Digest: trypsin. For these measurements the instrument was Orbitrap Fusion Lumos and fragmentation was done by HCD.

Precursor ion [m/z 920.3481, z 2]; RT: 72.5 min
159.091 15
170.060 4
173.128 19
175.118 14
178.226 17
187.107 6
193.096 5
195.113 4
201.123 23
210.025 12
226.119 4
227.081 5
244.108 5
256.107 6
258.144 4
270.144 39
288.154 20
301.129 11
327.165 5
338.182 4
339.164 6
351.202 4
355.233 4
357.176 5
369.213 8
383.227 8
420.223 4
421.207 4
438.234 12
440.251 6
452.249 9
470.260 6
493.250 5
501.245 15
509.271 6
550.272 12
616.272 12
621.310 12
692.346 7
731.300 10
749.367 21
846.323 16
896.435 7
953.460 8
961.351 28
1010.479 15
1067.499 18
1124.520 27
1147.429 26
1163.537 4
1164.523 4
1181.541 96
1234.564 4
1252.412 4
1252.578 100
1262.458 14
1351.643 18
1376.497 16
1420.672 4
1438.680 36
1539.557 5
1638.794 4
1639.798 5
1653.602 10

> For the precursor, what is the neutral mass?
First m/z − 1.00728, then × 2: 1838.682 Da.

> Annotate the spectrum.
159.091 [immonium W]; 175.118 [y1]; 244.108 [b2]; 301.129 [b3]; 338.182 [y2]; 501.245 [y3]; 616.272 [y4]; 731.300 [y5]; 846.323 [y6]; 961.351 [y7]; 1147.429 [y8]; 1262.458 [y9]; 1376.497 [y10]; 1539.557 [y11]; 1653.602 [y13]

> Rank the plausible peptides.
WGGYNDWDDDDYYR (confidence 0.99)

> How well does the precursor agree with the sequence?
Computed m/z 920.3477, giving +0.4 ppm error.